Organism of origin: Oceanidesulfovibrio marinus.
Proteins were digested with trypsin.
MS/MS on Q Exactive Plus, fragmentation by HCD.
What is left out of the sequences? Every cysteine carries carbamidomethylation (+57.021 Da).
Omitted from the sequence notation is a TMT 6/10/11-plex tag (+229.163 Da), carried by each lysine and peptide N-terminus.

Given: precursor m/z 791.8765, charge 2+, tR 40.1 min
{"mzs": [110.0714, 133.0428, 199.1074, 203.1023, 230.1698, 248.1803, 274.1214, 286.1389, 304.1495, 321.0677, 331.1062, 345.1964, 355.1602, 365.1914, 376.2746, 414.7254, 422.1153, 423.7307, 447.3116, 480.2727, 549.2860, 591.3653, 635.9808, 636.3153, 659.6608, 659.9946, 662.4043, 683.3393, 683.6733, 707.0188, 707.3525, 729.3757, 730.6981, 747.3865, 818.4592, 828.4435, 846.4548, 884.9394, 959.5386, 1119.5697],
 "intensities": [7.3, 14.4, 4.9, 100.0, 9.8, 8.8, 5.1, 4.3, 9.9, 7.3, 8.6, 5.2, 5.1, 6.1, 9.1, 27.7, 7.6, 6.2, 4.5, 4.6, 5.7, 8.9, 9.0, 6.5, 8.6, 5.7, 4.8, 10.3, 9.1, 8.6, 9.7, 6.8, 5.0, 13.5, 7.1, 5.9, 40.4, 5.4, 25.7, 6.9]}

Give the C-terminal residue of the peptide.
Serine, written S.

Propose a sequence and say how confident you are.
DFGPTVICCTPS, very strong, 99%

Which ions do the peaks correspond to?
133.0428: imm. C(cam) | 199.1074: int PT | 203.1023: y(2) | 230.1698: cleaved tag | 274.1214: int IC | 286.1389: y(3)-H2O | 304.1495: y(3) | 321.0677: int CC | 345.1964: b(1) | 422.1153: int CCT | 549.2860: b(3) | 729.3757: b(5)-H2O | 747.3865: b(5) | 818.4592: a(6) | 828.4435: b(6)-H2O | 846.4548: b(6) | 959.5386: b(7) | 1119.5697: b(8)